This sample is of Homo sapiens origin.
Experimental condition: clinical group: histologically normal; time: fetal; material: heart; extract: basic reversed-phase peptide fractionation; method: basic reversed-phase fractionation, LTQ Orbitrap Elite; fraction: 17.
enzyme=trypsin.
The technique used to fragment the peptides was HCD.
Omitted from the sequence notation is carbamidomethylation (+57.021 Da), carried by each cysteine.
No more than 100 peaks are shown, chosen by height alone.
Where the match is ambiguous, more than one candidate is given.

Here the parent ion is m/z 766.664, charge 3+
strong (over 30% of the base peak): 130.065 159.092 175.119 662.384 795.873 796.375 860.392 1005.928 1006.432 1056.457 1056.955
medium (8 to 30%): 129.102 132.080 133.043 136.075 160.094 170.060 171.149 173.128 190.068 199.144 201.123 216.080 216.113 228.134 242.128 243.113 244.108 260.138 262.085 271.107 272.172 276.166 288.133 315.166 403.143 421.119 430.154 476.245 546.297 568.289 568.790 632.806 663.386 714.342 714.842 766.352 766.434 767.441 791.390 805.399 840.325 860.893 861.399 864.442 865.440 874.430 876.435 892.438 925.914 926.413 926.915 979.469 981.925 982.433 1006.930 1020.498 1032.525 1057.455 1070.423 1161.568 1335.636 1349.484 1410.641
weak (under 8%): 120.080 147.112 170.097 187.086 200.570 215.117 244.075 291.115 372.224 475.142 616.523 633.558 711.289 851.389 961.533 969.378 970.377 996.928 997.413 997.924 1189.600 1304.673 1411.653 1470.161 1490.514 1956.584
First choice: WTCMEYYERDSDSSVLTR
P(correct): 99%
Competing matches: none
Monoisotopic mass: 2296.9729 Da | Backbone bonds with an ion: 13 of 17 | Protein match: TSC22 domain family protein 2 (TSC22D2, O75157) | Location: 180-197 | Protein's organism: Homo sapiens | Order not shown by the fragments: S11-D12, S13-L16
Peak assignments: 133.043 = imm. C(cam) | 136.075 = imm. Y | 159.092 = imm. W | 160.094 = imm. W isotope | 175.119 = y1 | 244.075 = int(TC-H2O) | 260.138 = a2 | 262.085 = int(TC) | 276.166 = y2 | 288.133 = b2 | 372.224 = y3-NH3 | 421.119 = int(CME) | 430.154 = b3-H2O | 568.289 = y10²⁺ | 568.790 = y10²⁺ isotope | 632.806 = y11²⁺ | 662.384 = y6 | 663.386 = y6 isotope | 714.342 = y12²⁺ | 714.842 = y12²⁺ isotope | 795.873 = y13²⁺ | 796.375 = y13²⁺ isotope | 851.389 = y14-H2O²⁺ | 860.392 = y14²⁺ | 860.893 = y14²⁺ isotope | 861.399 = y14²⁺ 2nd isotope | 864.442 = y8 | 865.440 = y8 isotope | 925.914 = y15²⁺ | 926.413 = y15²⁺ isotope | 926.915 = y15²⁺ 2nd isotope | 979.469 = y9 | 996.928 = y16-H2O²⁺ | 997.413 = y16-NH3²⁺ | 1005.928 = y16²⁺ | 1006.432 = y16²⁺ isotope | 1006.930 = y16²⁺ 2nd isotope | 1056.457 = y17²⁺ | 1056.955 = y17²⁺ isotope | 1057.455 = y17²⁺ 2nd isotope | 1410.641 = y12-NH3 | 1411.653 = y12-NH3 isotope